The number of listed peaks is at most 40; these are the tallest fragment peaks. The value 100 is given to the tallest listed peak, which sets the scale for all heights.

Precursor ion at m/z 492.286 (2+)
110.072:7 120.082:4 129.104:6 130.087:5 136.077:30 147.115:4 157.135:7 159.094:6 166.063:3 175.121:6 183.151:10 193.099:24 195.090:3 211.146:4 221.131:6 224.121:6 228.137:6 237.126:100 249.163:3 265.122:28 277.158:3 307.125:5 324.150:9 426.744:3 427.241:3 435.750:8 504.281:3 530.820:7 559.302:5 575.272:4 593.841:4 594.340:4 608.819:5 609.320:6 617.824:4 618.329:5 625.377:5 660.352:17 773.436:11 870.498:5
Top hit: IPLTNAQAR
Match probability: 99%
Modified residues: none
Molecular formula: C42H74N14O13
Cleavages seen: 5 of 8
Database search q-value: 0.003
Protein match: LD29573p (Rexo5, Q9VRX7)
Protein positions: 255-263
Annotated peaks:
mz,ion
660.352,y6
773.436,y7
183.151,a2
435.750,y8 2+
175.121,y1
870.498,y8
559.302,y5
211.146,b2
426.744,y8-H2O 2+
427.241,y8-NH3 2+

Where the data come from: Organism(s): Drosophila melanogaster. The study asks how the ER protein Gore-tex/Osiris23 (Gox) drives nanopore formation in Drosophila olfactory hair cuticle through ER-phagy and endocytosis. Affinity purification mass spectrometry of tagged Gox expressed in S2 cells was used to find interacting proteins, and a PTM analysis mapped Gox ubiquitination sites. The sample: strain: Schneider 2 (S2) cells; material: cultured cells; medium: Sf-900II serum-free medium. Proteolytic enzyme: trypsin.